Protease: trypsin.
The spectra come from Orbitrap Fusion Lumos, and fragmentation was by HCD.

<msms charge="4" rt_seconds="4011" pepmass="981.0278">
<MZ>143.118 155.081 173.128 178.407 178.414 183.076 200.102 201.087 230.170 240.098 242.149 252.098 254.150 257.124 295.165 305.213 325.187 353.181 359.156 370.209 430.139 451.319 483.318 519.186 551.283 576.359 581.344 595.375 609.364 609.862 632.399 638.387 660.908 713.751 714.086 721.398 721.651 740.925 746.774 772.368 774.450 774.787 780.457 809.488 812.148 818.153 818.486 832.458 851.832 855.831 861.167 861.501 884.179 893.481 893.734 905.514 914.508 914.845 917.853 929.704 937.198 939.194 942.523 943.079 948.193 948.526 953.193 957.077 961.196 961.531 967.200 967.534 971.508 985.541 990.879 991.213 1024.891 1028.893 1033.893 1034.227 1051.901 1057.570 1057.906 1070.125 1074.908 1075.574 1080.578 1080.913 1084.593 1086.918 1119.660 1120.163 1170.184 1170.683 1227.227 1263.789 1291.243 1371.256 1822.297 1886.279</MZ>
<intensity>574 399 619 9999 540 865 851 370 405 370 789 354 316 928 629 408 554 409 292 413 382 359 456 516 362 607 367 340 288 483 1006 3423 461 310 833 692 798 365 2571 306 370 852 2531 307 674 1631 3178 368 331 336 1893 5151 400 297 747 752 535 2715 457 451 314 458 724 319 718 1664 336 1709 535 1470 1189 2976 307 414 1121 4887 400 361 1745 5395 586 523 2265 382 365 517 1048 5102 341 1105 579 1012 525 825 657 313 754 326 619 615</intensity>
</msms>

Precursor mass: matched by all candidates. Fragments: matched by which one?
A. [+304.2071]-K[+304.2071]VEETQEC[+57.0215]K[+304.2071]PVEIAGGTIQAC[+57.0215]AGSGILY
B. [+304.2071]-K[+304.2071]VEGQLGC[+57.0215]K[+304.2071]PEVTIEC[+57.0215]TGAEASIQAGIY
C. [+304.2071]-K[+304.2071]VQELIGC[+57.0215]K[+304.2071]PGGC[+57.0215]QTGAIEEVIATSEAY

Final answer: B, [+304.2071]-K[+304.2071]VEGQLGC[+57.0215]K[+304.2071]PEVTIEC[+57.0215]TGAEASIQAGIY. b and y ions matched to peaks: 3 for A, 25 for B and 1 for C.

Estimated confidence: 0.99
Fragment ions:
mz,ion
295.165,y2
551.283,y5
483.318,b3²⁺
1263.789,b6
632.399,b6²⁺
660.908,b7²⁺
740.925,b8²⁺
957.077,b9²⁺
638.387,b9³⁺
1070.125,b11²⁺
713.751,b11³⁺
1119.660,b12²⁺
746.774,b12³⁺
1170.184,b13²⁺
780.457,b13³⁺
818.153,b14³⁺
1291.243,b15²⁺
861.167,b15³⁺
1371.256,b16²⁺
914.508,b16³⁺
948.193,b17³⁺
967.200,b18³⁺
990.879,b19³⁺
1033.893,b20³⁺
1057.570,b21³⁺
242.149,internal AGI
257.124,internal QAG
359.156,internal TGAE
370.209,internal IQAG
305.213,cleaved tag
818.486,b14³⁺ isotope
861.501,b15³⁺ isotope
948.526,b17³⁺ isotope
967.534,b18³⁺ isotope
1034.227,b20³⁺ isotope
1120.163,b12²⁺ isotope
1170.683,b13²⁺ isotope